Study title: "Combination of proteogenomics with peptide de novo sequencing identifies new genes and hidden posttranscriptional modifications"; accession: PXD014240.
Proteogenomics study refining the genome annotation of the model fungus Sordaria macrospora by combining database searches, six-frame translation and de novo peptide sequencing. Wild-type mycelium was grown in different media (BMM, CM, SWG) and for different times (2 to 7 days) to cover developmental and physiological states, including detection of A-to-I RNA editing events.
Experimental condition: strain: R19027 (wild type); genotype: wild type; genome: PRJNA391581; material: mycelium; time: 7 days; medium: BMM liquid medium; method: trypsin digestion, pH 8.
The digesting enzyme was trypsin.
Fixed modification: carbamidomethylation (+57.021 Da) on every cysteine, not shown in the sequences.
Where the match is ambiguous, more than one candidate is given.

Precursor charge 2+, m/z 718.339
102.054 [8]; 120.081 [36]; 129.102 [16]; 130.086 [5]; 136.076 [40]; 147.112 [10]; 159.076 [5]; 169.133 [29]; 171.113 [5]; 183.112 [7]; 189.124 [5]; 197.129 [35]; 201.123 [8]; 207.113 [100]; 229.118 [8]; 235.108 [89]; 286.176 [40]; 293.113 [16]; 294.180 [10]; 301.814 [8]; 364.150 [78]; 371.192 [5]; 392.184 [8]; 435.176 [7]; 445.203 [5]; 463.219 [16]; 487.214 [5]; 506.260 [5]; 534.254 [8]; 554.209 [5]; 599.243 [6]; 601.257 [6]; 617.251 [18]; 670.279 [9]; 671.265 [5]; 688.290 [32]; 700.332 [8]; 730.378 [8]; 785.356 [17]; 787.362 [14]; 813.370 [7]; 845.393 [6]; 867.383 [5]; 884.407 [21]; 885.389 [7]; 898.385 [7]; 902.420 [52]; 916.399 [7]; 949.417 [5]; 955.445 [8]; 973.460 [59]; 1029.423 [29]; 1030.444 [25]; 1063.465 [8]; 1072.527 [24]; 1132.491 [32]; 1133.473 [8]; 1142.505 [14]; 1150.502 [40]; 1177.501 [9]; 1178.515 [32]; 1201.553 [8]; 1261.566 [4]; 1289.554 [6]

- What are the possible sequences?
  AYEVAGDKDNSPVA - almost certain, 99%

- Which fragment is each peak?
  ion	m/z
y(2) +VA	189.124
y(3) +P	286.176
y(7)	730.378
y(8) +D	845.393
y(9) +G	902.420
y(10) +A	973.460
y(11) +V	1072.527
b(2) +AY	235.108
b(3) +E	364.150
b(4) +V	463.219
b(5) +A	534.254
b(9)	949.417
b(10) +N	1063.465
b(11) +S	1150.502
y(2)-H2O	171.113
y(9)-H2O	884.407
y(9)-NH3	885.389
y(10)-H2O	955.445
b(4)-H2O	445.203
b(7)-H2O	688.290
b(11)-H2O	1132.491
b(11)-NH3	1133.473
a(2)	207.113
a(5)	506.260
int(PV-CO)	169.133
int(PV)	197.129
int(EV-CO)	201.123
int(EV)	229.118
int(YE)	293.113
int(YEV)	392.184
imm(E)	102.054
imm(Y)	136.076

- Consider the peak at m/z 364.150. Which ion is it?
  m/z 364.150 is due to b(3), that is, the first 3 residues (AYE), charge 1+.

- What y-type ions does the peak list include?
  y2, y3, y7, y8, y9, y10 and y11.

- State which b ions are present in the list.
  b2, b3, b4, b5, b9, b10 and b11.

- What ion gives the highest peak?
  The signal at m/z 207.113 is annotated a(2): the first 2 residues (AY), charge 1+, minus CO.